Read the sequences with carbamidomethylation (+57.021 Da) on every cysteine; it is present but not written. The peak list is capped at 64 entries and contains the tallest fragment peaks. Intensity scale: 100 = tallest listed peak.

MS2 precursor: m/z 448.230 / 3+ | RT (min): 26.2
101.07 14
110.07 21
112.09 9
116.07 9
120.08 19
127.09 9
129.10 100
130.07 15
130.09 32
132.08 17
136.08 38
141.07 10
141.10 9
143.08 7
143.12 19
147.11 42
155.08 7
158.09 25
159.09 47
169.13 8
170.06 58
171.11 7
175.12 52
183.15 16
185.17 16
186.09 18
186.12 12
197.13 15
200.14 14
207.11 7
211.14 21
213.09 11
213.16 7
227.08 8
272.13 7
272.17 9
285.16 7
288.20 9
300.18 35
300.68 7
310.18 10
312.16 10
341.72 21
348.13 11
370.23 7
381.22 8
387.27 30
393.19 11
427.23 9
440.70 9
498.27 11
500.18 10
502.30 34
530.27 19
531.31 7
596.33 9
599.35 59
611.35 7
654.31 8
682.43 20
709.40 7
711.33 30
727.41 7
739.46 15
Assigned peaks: 175.12 y1 | 288.20 y2 | 387.27 y3 | 502.30 y4 | 599.35 y5 | 300.18 y5²⁺ | 727.41 y7 | 186.09 b2 | 709.40 y7-H2O | 427.23 y9-H2O²⁺ | 158.09 a2 | 312.16 internal-PDV | 101.07 imm. Q | 112.09 imm. R-NH3
Suggested sequence: NAAQSGSGAPDVIR (99%)
Formula: C54H91N19O21 | Calculated mass: 1341.6637 Da | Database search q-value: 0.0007 | Protein's organism: Streptomyces peucetius | Neutral mass: 1341.668 Da | Residues whose order the peaks leave open: N1-A2, A3-S7, G8-A9

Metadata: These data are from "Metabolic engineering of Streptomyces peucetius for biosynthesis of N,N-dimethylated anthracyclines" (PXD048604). The sample was prepared from Streptomyces peucetius subsp. caesius. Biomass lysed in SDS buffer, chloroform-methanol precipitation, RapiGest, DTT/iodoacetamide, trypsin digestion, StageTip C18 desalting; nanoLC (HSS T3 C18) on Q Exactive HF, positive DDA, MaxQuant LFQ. The protease used was trypsin. Instrument: Q Exactive HF; fragmentation: HCD.